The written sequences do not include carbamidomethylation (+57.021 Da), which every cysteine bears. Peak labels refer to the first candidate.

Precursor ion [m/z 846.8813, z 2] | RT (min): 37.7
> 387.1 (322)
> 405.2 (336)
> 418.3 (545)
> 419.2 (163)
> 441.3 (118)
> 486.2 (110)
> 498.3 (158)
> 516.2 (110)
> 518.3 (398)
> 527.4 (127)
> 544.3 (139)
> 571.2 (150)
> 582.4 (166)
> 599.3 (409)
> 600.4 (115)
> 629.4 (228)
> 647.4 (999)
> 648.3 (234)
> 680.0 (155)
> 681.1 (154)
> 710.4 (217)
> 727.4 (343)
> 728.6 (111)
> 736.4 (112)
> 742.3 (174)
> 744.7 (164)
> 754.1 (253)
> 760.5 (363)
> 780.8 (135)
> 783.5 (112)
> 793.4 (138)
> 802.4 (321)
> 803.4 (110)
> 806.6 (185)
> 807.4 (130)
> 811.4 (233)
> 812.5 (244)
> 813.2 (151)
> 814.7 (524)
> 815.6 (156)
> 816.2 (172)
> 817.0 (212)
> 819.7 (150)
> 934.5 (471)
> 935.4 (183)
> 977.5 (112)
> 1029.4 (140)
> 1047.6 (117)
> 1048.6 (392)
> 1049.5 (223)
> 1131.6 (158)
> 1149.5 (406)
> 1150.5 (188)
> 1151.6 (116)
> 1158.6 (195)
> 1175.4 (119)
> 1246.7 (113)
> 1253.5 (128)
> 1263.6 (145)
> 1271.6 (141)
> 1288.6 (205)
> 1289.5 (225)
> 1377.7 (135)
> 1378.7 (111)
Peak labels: y3 at 405.2, y4 at 518.3, y5 at 647.4, y6 at 760.5, y8 at 934.5, y9 at 1048.6, y10 at 1149.5, y11 at 1263.6, y12 at 1377.7, y13²⁺ at 754.1, b5 at 544.3, b11 at 1175.4, b12 at 1288.6, y10-H2O at 1131.6, b7-NH3 at 742.3, b10-NH3 at 1029.4, b11-NH3 at 1158.6, b12-NH3 at 1271.6, a5 at 516.2, y5+i at 648.3, y8+i at 935.4, y9+i at 1049.5, y10+i at 1150.5, y12+i at 1378.7
Candidate peptides:
  DAENNTNSSIEIEEK - 99%
Mods: none
Formula: C67H109N19O32
Theoretical neutral mass: 1691.7486 Da
Backbone bonds with an ion: 10 of 14
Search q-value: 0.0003
Organism: Trypanosoma cruzi
Stretches of unproven order: D1-A2, E13-K15

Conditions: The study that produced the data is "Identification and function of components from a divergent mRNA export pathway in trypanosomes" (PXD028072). Source organism: Trypanosoma cruzi Dm28c. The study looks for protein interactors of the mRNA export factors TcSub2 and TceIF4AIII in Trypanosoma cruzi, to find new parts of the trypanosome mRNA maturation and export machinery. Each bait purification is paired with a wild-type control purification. The protease here was trypsin. Spectrometer: LTQ Orbitrap XL ETD. Fragment masses are of low resolution, good to about 0.5 m/z.